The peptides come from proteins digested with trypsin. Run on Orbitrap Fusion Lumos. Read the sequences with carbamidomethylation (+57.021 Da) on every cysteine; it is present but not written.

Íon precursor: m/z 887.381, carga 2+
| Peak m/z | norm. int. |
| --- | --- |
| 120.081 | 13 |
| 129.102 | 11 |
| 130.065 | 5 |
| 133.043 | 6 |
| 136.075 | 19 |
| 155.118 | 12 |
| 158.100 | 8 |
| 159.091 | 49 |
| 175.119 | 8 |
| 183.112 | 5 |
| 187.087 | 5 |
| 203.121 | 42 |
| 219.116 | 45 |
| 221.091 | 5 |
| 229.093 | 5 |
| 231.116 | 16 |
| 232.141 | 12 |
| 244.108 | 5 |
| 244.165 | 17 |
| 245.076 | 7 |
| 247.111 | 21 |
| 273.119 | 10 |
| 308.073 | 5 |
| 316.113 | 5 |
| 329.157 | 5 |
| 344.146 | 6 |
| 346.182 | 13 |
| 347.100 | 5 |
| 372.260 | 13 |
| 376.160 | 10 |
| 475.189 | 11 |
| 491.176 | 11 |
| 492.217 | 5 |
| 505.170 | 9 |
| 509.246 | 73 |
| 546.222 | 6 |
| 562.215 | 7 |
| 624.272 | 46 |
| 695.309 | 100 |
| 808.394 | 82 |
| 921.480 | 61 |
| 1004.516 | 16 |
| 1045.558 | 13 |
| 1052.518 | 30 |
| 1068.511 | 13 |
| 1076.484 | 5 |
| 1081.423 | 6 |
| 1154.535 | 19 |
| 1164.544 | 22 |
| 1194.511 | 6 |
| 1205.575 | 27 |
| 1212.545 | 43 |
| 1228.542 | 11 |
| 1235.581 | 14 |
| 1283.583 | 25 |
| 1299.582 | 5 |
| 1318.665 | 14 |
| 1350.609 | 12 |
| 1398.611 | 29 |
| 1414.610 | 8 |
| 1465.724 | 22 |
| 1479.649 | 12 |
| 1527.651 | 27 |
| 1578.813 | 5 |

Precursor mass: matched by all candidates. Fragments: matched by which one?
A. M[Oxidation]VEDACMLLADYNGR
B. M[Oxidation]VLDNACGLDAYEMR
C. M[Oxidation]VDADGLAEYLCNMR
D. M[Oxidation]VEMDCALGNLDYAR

A, peptide M[Oxidation]VEDACMLLADYNGR.

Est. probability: 0.99
Peak annotations: 133.043 (imm. C(cam)), 136.075 (imm. Y), 175.119 (y1), 183.112 (b2-CH4SO), 219.116 (a2), 232.141 (y2), 245.076 (ED internal), 247.111 (b2), 316.113 (EDA internal), 329.157 (y3-NH3), 344.146 (VED internal), 346.182 (y3), 347.100 (DAC internal), 491.176 (b4), 492.217 (y4-NH3), 509.246 (y4), 562.215 (b5), 624.272 (y5), 695.309 (y6), 808.394 (y7), 921.480 (y8), 1052.518 (y9), 1212.545 (y10), 1283.583 (y11), 1398.611 (y12), 1527.651 (y13)